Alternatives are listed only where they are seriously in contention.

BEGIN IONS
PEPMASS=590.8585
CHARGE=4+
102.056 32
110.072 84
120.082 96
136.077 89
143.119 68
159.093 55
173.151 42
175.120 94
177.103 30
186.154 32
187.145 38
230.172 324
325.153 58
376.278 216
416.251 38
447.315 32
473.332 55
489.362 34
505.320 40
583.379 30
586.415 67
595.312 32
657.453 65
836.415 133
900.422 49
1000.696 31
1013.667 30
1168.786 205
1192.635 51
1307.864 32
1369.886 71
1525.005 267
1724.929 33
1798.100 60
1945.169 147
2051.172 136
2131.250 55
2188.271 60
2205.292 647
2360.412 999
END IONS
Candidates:
1. [+229.1629]-WFGTDVTRPAGK[+229.1629]PIK[+229.1629] - 0.99
PTMs: a TMT 6/10/11-plex tag on the N-terminus, a TMT 6/10/11-plex tag on K12 and a TMT 6/10/11-plex tag on K15
Theoretical neutral mass: 2359.3985 Da
Mass error: +2.7 ppm
Backbone bonds with an ion: 8 of 14
Protein match: ABC-type transporter, periplasmic component: PAAT family (H16_A0772, Q0KDK2)
Position in protein: 259-273
Peaks accounted for: 120.082 [Imm-F] | 159.093 [Imm-W] | 230.172 [cleaved tag] | 376.278 [y1] | 416.251 [b1] | 489.362 [y2] | 583.379 [internal-PAGK[+229.1629]] | 586.415 [y3] | 836.415 [b5] | 1000.696 [y5] | 1168.786 [y7] | 1192.635 [b8] | 1307.864 [y8-17] | 1525.005 [y10] | 1798.100 [y13] | 1945.169 [y14] | 2360.412 [p]

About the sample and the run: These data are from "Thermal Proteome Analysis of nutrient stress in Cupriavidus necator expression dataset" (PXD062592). The sample under study is from Cupriavidus necator H16. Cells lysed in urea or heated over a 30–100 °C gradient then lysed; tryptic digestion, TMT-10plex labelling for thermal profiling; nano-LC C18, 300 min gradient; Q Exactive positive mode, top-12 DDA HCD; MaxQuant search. Experimental condition: strain: H16; material: cells. The digest was prepared with trypsin. The mass spectrometer used for acquisition was Q Exactive. These are deconvoluted peaks, so an ion of higher charge, the precursor included, can appear at its 1+ m/z.